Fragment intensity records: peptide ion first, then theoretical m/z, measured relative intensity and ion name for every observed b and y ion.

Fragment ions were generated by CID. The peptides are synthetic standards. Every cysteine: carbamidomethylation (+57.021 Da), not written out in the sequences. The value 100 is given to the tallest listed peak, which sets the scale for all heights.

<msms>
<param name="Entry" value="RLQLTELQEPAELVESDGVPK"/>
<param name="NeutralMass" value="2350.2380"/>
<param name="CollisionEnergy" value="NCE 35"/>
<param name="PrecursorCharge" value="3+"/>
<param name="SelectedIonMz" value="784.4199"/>
<m_z>244.166 343.234 515.282 556.309 602.314 620.825 704.875 731.357 741.425 749.375 761.417 810.951 830.425 875.473 918.989 943.509 976.502 977.504 982.568 1005.013 1054.547 1111.611 1240.642</m_z>
<rel>7 1 2 2 3 2 4 4 2 2 7 7 3 3 5 1 2 1 2 7 100 3 2</rel>
<ann>"y2" "y3" "y5" "b9++" "y6" "y12++" "b12++" "y7" "b6" "y14++" "b13++" "b14++" "y8" "b15++" "b16++" "y9" "b17++" "y18++" "b8" "b18++" "b19++" "b9" "y12"</ann>
</msms>

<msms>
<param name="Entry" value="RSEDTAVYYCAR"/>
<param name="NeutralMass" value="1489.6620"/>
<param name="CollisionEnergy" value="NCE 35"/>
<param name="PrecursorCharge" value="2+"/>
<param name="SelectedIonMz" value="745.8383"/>
<m_z>244.140 373.183 416.195 488.210 559.750 569.250 589.258 658.782 660.295 667.788 732.313 759.363 831.382 902.419 922.427 1003.467 1085.490 1118.494 1245.521 1247.536 1316.558 1334.568</m_z>
<rel>1 9 7 71 2 6 4 3 4 3 6 14 5 7 14 100 10 12 3 5 10 10</rel>
<ann>"b2" "b3" "y6++" "b4" "y9++" "y4" "b5" "b11++" "b6" "y11++" "y5" "b7" "y6" "y7" "b8" "y8" "b9" "y9" "b10" "y10" "b11" "y11"</ann>
</msms>

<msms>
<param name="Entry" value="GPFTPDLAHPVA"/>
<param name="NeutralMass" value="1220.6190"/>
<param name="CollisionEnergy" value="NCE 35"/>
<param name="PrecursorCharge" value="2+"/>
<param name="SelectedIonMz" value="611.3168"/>
<m_z>286.176 302.150 403.198 410.222 423.235 460.745 494.272 534.280 566.793 582.806 722.383 728.361 799.398 819.436 920.484 936.457 1067.552</m_z>
<rel>6 7 30 3 5 3 4 5 23 2 2 2 3 100 20 9 5</rel>
<ann>"y3" "b3" "b4" "y8++" "y4" "y9++" "y5" "y10++" "b11++" "y11++" "y7" "b7" "b8" "y8" "y9" "b9" "y10"</ann>
</msms>

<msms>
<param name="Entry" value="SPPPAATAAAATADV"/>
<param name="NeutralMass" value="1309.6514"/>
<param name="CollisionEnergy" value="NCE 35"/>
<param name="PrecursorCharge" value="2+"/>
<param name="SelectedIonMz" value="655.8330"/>
<m_z>233.113 282.145 304.150 379.198 405.198 450.235 476.235 521.272 547.272 618.309 622.320 689.346 693.357 764.394 790.394 835.431 861.431 906.468 1007.516 1029.521 1078.553 1193.580</m_z>
<rel>19 1 9 3 35 18 29 27 19 15 11 7 15 26 10 48 4 100 23 1 36 21</rel>
<ann>"y2" "b3" "y3" "b4" "y4" "b5" "y5" "b6" "y6" "y7" "b7" "y8" "b8" "b9" "y9" "b10" "y10" "b11" "b12" "y12" "b13" "b14"</ann>
</msms>

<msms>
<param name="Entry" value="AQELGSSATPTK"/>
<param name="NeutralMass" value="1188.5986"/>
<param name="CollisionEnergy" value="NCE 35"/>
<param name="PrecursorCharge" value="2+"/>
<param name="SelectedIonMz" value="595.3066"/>
<m_z>200.103 248.160 329.146 345.213 346.185 442.230 446.261 495.759 499.251 517.298 559.788 586.283 604.330 673.315 691.362 744.352 748.384 845.400 861.468 990.510 1043.500</m_z>
<rel>28 3 29 65 9 29 43 3 9 11 5 27 17 6 22 23 100 42 54 88 4</rel>
<ann>"b2" "y2" "b3" "y3" "y7++" "b4" "y4" "y10++" "b5" "y5" "y11++" "b6" "y6" "b7" "y7" "b8" "y8" "b9" "y9" "y10" "b11"</ann>
</msms>

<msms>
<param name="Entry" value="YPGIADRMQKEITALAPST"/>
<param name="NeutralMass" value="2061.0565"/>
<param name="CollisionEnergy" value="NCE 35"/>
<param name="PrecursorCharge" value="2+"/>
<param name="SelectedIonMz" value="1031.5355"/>
<m_z>304.150 375.187 431.229 617.293 645.342 660.356 701.861 723.393 752.385 773.394 780.906 787.903 844.445 872.967 879.964 901.477 902.483 904.435 928.490 950.004 972.006 1160.588 1289.631 1402.715 1445.778 1503.762 1574.800 1687.884 1758.921</m_z>
<rel>2 2 1 2 2 1 4 2 3 5 1 13 31 1 100 17 4 4 5 1 10 6 5 6 3 2 3 6 7</rel>
<ann>"y3" "y4" "b4" "b6" "y12++" "y7" "b12++" "y13++" "b13++" "b7" "y14++" "b14++" "b15++" "y16++" "b16++" "y17++" "y9" "b8" "b17++" "y18++" "b18++" "b10" "b11" "b12" "y13" "b13" "b14" "b15" "b16"</ann>
</msms>

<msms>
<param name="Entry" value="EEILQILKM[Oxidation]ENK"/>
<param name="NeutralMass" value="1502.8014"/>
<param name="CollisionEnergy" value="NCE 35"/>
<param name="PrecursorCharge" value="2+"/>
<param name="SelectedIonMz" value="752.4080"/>
<m_z>259.092 261.156 372.177 484.295 485.261 510.281 537.234 566.823 613.319 623.365 665.329 679.355 687.887 726.403 778.413 839.487 891.497 1019.555 1114.618 1132.639 1243.660 1245.724 1357.703</m_z>
<rel>30 40 50 10 20 20 70 60 30 100 90 20 50 90 100 40 100 90 30 50 90 10 30</rel>
<ann>"b2" "y2" "b3" "b8++" "b4" "y8++" "y4" "y9++" "b5" "y10++" "y5" "b11++" "y11++" "b6" "y6" "b7" "y7" "y8" "b9" "y9" "b10" "y10" "b11"</ann>
</msms>

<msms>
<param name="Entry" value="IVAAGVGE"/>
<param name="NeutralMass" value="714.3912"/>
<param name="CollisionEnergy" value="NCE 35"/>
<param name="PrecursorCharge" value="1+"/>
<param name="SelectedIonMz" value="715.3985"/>
<m_z>284.197 304.150 355.234 361.172 412.255 432.209 503.246 511.324 568.345</m_z>
<rel>2 1 4 8 30 24 36 100 26</rel>
<ann>"b3" "y3" "b4" "y4" "b5" "y5" "y6" "b6" "b7"</ann>
</msms>

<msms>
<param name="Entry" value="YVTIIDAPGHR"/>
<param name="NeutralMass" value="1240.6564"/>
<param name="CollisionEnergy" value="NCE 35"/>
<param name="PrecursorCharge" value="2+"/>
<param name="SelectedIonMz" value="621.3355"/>
<m_z>263.139 312.178 364.187 369.199 383.204 439.746 466.252 477.271 490.270 537.289 539.804 590.355 652.316 705.382 765.400 776.419 878.484 979.532 1067.552</m_z>
<rel>14 2 19 2 10 6 50 14 85 58 8 13 89 16 100 8 23 46 6</rel>
<ann>"b2" "y2" "b3" "y3" "y7++" "y8++" "y4" "b4" "y9++" "y5" "y10++" "b5" "y6" "b6" "y7" "b7" "y8" "y9" "b10"</ann>
</msms>